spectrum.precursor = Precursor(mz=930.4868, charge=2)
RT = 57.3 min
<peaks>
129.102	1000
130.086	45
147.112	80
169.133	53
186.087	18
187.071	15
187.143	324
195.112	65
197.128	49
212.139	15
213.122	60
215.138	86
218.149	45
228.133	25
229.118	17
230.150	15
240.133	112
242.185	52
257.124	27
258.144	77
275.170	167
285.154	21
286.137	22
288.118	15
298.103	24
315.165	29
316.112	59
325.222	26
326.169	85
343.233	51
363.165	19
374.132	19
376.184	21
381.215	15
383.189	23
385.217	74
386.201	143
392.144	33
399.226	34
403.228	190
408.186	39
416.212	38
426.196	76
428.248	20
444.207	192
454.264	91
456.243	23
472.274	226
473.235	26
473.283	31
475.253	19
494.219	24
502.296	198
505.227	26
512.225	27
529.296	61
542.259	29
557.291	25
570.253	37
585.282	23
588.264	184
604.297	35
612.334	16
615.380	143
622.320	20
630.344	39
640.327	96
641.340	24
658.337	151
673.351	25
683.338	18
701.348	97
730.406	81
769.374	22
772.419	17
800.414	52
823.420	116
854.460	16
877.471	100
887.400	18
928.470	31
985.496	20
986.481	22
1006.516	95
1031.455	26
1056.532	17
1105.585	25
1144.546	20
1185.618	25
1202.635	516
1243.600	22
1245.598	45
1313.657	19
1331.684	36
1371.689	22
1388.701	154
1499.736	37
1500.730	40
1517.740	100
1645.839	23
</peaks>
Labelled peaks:
* 147.112 = y1
* 218.149 = y2
* 275.170 = y3
* 403.228 = y4
* 502.296 = y5
* 615.380 = y6
* 730.406 = y7
* 877.471 = y8
* 1006.516 = y9
* 1105.585 = y10
* 1202.635 = y11
* 1331.684 = y12
* 1388.701 = y13
* 1517.740 = y14
* 1645.839 = y15
* 823.420 = y15^2
* 215.138 = b2
* 343.233 = b3
* 472.274 = b4
* 529.296 = b5
* 658.337 = b6
* 854.460 = b8
* 1245.598 = b11
* 129.102 = y1-H2O
* 130.086 = y1-NH3
* 258.144 = y3-NH3
* 385.217 = y4-H2O
* 386.201 = y4-NH3
* 1185.618 = y11-NH3
* 1313.657 = y12-H2O
* 1499.736 = y14-H2O
* 197.128 = b2-H2O
* 325.222 = b3-H2O
* 454.264 = b4-H2O
* 640.327 = b6-H2O
* 187.143 = a2
* 630.344 = a6
* 186.087 = internal-QG
* 187.071 = internal-EG
* 228.133 = internal-VQ
* 229.118 = internal-VE
* 242.185 = internal-LK
* 257.124 = internal-QGA
* 285.154 = internal-VQG
* 298.103 = internal-EGE-H2O
* 315.165 = internal-KEG
* 316.112 = internal-EGE
* 326.169 = internal-EPV
* 374.132 = internal-EFD-H2O
* 376.184 = internal-VEF
* 383.189 = internal-GEPV
* 392.144 = internal-EFD
* 428.248 = internal-LKEG
* 444.207 = internal-KEGE
* 456.243 = internal-DIVQ
* 473.235 = internal-PVEF
* 475.253 = internal-FDIV
* 505.227 = internal-EFDI
* 588.264 = internal-PVEFD
* 701.348 = internal-PVEFDI
* 1500.730 = y14-H2O+i
Putative peptide: TLKEGEPVEFDIVQGAK, 99%
Formula: C83H134N20O28; Calculated mass: 1858.9676 Da; Mass error: -4.6 ppm; Protein: DNA-binding transcriptional repressor (cspE, A0A0K2GBE9); Species: Nitrospira moscoviensis

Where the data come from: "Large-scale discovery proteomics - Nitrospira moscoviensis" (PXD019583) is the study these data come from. Organism(s): Nitrospira moscoviensis. Conditions of this sample: run type: fraction series; strain: M-1; genome: NZ_CP011801.1; material: cells; medium: NOB mineral salts medium with nitrite; setting: membrane bioreactor, steady state; extract: soluble protein fraction, high pH reversed-phase fractionated; fraction: high pH fraction 3. Digestion protease: trypsin. Analysis was carried out on Q Exactive.